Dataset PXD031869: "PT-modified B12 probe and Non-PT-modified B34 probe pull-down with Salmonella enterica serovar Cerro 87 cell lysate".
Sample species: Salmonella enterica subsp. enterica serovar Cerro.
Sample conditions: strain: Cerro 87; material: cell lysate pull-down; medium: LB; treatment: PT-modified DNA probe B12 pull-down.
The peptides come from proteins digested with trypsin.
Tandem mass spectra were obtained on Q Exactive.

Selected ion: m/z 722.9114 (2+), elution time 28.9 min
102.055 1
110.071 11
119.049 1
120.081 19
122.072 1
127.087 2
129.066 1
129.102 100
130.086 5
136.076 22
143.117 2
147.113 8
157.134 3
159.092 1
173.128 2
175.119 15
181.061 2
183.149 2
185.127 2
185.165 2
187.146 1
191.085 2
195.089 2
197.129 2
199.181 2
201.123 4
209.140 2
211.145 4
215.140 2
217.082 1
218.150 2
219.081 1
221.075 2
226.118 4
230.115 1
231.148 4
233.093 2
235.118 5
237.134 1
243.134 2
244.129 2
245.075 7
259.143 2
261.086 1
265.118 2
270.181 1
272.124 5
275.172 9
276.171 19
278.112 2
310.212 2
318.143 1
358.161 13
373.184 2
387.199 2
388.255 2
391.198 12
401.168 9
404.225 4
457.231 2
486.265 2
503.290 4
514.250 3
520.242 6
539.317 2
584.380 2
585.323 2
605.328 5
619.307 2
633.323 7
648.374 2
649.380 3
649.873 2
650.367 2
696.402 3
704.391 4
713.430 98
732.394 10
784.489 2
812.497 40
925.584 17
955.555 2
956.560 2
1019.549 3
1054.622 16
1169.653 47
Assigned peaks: 175.119 -> y1 +R; 404.225 -> y3 +TQ; 503.290 -> y4 +V; 713.430 -> y6 +PI; 812.497 -> y7 +V; 925.584 -> y8 +I; 1054.622 -> y9 +E; 1169.653 -> y10 +D; 585.323 -> y10^2+; 649.380 -> y11^2+ +K; 276.171 -> b2 +FK; 391.198 -> b3 +D; 520.242 -> b4 +E; 633.323 -> b5 +I; 732.394 -> b6 +V; 387.199 -> y3-NH3; 486.265 -> y4-NH3; 696.402 -> y6-NH3; 259.143 -> b2-NH3; 373.184 -> b3-H2O; 605.328 -> a5; 173.128 -> int. VT-CO; 183.149 -> int. PI-CO; 197.129 -> int. VP; 201.123 -> int. VT; 211.145 -> int. PI; 215.140 -> int. EI-CO; 217.082 -> int. DE-CO; 230.115 -> int. TQ; 243.134 -> int. EI; 244.129 -> int. KD; 245.075 -> int. DE; 310.212 -> int. IVP; 358.161 -> int. DEI; 457.231 -> int. DEIV; 539.317 -> int. PIVTQ; 102.055 -> E immonium; 120.081 -> F immonium
Interpretation: FKDEIVPIVTQR (0.99)
Chemical formula: C66H109N17O19
Monoisotopic mass: 1443.8086 Da
Bond coverage: 9 of 11
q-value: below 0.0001
Measured neutral mass: 1443.808 Da
Residues whose order the peaks leave open: P7-I8, T10-Q11